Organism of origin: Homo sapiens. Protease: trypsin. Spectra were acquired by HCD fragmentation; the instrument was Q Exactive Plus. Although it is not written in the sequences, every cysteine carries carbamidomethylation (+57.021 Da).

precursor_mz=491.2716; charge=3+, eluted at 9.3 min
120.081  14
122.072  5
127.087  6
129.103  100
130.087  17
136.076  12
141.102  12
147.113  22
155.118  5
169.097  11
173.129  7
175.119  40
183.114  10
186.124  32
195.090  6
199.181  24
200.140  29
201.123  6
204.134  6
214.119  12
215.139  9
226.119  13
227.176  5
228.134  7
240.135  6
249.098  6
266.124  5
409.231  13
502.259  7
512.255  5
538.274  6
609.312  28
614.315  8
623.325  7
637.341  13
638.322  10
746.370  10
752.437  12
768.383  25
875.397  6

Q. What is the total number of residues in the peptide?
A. It has 12 residues.

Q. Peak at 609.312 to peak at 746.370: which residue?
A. The distance between the peaks is 137.058, which fits the residue mass of histidine (H), 137.059.

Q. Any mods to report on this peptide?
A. No, there is none to report.

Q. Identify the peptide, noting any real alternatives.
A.
- LIELKEHPAHER (prob. 0.99)

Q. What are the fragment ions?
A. y(1) +R at 175.119; y(4) +AHE at 512.255; y(5) +P at 609.312; y(6) +H at 746.370; y(8)^2 +KE at 502.259; y(10)^2 +EL at 623.325; b(2) +LI at 227.176; y(10)-H2O^2 at 614.315; a(2) at 199.181

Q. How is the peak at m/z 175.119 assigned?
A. m/z 175.119 is labelled y(1), which refers to the last residue (R), charge 1+.

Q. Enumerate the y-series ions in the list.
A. y1, y4, y5, y6, y8 and y10.